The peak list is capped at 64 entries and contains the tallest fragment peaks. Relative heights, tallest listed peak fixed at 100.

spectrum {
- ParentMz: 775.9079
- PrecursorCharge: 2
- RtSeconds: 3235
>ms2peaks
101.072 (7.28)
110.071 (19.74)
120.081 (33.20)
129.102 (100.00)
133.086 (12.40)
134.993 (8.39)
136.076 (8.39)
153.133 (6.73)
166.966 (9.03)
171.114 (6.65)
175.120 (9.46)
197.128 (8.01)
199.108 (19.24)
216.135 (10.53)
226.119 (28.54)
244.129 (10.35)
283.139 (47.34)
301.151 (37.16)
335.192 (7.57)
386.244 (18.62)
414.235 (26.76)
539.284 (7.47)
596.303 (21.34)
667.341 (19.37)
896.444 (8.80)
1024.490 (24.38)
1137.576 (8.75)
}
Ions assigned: 335.19 (y3), 539.28 (y5), 596.30 (y6), 667.34 (y7), 1024.49 (y10), 1137.58 (y11), 244.13 (b2), 301.15 (b3), 414.24 (b4), 226.12 (b2-H2O), 283.14 (b3-H2O), 129.10 (a1), 216.14 (a2), 171.11 (int GL), 120.08 (Imm-F)
Best hit: (+57.02)-VSGLLEEVAGGFTSK
Probability: 75%
Lower-ranked matches: nothing close
Precursor neutral mass: 1549.801 Da

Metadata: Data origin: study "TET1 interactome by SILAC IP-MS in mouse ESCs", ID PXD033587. Organism: Mus musculus. The study asks whether TET1 has catalytic activity-independent functions at bivalent genes in mouse embryonic stem cells by mapping its protein interactome. FLAG-tagged TET1 immunoprecipitates were compared with empty-vector immunoprecipitates by SILAC, in two label-swapped biological replicates. Conditions of this sample: material: embryonic stem cells; silac mix: Tet1 FLAG IP (light) vs empty vector IP (heavy). Enzyme used for proteolysis: trypsin. Fragment spectra were generated by HCD and measured on LTQ Orbitrap Velos.